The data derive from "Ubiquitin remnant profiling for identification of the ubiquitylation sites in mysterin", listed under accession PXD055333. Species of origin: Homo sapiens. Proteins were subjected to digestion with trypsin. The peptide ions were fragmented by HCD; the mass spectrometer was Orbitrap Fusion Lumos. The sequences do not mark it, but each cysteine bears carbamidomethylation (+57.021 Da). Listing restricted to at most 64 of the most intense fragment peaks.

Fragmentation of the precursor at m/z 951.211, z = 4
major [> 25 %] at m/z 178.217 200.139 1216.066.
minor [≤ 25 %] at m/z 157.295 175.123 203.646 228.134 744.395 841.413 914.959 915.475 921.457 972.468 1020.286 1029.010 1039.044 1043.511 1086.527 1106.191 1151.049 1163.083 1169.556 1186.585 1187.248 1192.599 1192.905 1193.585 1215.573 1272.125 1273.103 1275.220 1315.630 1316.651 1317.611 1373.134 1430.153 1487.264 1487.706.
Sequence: NLSTATK(gg)NLDSLEEDLDFLRDQFTTTEVNMAR 90%
Elemental formula: C160H257N45O60S
Intensity explained: 44%
Taxon: Homo sapiens
Peaks accounted for: 200.139 is a2 | 228.134 is b2 | 841.413 is y14²⁺ | 914.959 is y15²⁺ | 921.457 is y8 | 972.468 is y16²⁺ | 1029.010 is y17²⁺ | 1086.527 is y18²⁺ | 1151.049 is y19²⁺ | 1169.556 is y10 | 1186.585 is b20-H2O²⁺ | 1215.573 is y20²⁺ | 1216.066 is y20²⁺ M+1 | 1272.125 is y21²⁺ | 1315.630 is y22²⁺ | 1373.134 is y23²⁺